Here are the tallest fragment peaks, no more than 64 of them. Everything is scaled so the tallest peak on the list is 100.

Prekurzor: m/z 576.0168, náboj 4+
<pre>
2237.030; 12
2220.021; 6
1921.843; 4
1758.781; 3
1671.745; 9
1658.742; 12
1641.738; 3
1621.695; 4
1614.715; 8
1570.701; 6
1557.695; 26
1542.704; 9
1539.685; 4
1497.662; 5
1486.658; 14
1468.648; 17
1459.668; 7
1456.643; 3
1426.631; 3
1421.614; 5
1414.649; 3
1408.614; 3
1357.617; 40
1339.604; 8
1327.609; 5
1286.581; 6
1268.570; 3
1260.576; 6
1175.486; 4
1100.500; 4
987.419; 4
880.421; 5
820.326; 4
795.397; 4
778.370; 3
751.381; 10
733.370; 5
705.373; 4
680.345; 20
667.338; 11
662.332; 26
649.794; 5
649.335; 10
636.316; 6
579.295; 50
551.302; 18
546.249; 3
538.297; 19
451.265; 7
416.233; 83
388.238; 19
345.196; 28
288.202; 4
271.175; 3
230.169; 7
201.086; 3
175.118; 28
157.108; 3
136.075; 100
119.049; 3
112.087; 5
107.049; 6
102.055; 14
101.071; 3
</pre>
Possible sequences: no peptide assigned

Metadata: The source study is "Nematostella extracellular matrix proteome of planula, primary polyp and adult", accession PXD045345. Sampled organism(s): Nematostella vectensis. Sample conditions: material: decellularized mesoglea (extracellular matrix). The proteins were cleaved with trypsin. Instrument of acquisition: Q Exactive.